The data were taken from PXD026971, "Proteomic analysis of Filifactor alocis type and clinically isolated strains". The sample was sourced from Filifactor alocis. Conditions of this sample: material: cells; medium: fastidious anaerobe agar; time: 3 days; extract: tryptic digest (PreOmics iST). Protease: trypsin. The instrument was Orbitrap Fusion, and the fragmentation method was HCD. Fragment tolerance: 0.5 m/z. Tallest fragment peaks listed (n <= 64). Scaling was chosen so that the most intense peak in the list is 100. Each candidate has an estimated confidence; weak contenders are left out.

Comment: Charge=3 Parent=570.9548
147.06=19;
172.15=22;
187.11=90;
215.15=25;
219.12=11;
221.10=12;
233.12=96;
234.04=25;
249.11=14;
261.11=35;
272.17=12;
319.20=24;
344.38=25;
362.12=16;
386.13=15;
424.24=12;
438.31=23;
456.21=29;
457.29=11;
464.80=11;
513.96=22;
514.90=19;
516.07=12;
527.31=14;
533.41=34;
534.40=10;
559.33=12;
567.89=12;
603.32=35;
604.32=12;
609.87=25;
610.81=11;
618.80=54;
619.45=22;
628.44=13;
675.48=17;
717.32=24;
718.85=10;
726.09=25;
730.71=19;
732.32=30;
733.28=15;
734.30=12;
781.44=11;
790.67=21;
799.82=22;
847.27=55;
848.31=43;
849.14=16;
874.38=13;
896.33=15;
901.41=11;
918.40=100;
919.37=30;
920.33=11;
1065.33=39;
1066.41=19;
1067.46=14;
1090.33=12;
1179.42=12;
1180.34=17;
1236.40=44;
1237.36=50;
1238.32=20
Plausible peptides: {"IFTLGNFADEFHTAK": 0.99}
Modified residues: none
Molecular formula: C80H115N19O23
Mass error: +0.7 ppm
Explained intensity: 53%
Bonds covered: 13 of 14
Annotated peaks: y8 (918.40) | a2 (233.12) | y7 (847.27) | y11^2 (618.80) | y11 (1236.40) | y9 (1065.33) | b2 (261.11) | y5 (603.32) | y9^2 (533.41) | y8 13C (919.37) | y6 (732.32) | y4 (456.21) | y11-H2O^2 (609.87) | y13^2 (726.09) | y3 (319.20) | y14^2 (799.82) | y1 (147.06) | y9 13C (1066.41) | y12^2 (675.48) | b3 (362.12) | y6 13C (733.28) | b11^2 (628.44) | y7^2 (424.24) | y10 (1179.42) | y5 13C (604.32) | y8-NH3 (901.41)